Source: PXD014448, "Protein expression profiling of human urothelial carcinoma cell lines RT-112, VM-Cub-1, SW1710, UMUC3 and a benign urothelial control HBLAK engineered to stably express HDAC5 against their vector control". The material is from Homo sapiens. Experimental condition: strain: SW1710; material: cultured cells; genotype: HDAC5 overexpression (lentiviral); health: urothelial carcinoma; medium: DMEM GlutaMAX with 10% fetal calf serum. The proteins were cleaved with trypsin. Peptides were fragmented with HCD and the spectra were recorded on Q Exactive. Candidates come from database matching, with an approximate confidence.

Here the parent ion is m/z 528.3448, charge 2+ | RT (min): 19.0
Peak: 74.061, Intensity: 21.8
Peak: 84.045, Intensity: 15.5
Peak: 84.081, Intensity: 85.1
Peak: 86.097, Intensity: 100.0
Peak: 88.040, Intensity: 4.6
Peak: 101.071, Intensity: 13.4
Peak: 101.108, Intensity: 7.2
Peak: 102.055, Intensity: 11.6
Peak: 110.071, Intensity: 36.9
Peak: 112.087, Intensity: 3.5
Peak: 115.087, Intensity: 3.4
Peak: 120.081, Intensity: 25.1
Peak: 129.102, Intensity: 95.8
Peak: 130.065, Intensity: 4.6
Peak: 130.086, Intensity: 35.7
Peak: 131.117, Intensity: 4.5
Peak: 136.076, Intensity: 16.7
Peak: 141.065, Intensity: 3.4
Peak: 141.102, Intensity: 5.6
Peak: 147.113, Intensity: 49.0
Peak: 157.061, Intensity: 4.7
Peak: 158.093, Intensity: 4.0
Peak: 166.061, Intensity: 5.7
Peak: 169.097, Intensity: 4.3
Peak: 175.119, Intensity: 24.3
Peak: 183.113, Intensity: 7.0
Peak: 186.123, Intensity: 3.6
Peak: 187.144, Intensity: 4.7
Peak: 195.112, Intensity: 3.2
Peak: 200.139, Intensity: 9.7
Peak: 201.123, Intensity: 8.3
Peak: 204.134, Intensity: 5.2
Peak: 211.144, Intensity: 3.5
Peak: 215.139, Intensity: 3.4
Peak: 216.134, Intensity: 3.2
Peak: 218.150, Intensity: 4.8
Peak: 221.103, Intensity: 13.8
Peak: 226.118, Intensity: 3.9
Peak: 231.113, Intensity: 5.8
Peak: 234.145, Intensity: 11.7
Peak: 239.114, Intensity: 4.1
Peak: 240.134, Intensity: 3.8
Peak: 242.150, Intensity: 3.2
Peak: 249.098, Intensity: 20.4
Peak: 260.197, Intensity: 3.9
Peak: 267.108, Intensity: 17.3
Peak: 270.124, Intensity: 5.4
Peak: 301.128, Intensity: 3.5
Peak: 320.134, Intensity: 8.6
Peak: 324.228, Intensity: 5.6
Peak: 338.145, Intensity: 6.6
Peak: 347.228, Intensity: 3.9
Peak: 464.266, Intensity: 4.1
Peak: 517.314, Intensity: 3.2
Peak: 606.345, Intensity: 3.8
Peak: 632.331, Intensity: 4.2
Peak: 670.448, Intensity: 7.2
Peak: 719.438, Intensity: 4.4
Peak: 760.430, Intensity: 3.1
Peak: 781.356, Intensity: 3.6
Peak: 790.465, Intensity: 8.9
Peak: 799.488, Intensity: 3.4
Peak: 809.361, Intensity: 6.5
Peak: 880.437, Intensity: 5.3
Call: KKEPLIISK (prob. 0.90); or KKEPLILSK (prob. 0.10)
Modified residues: none
Formula: C49H90N12O13
Calculated mass: 1054.6750 Da
Error: +0.0 ppm
Bonds covered: 6 of 8
Precursor neutral mass: 1054.675 Da
Fragment annotation, assuming the first: {"E-H2O immonium": 84.045, "K-NH3 immonium": 84.081, "L/I immonium": 86.097, "a1": 101.108, "E immonium": 102.055, "y1-H2O": 129.102, "y1-NH3": 130.086, "y1": 147.113, "y2-H2O": 216.134, "y2": 234.145, "b4++": 242.150, "internal PLI": 324.228, "y3": 347.228, "y6": 670.448, "y7": 799.488}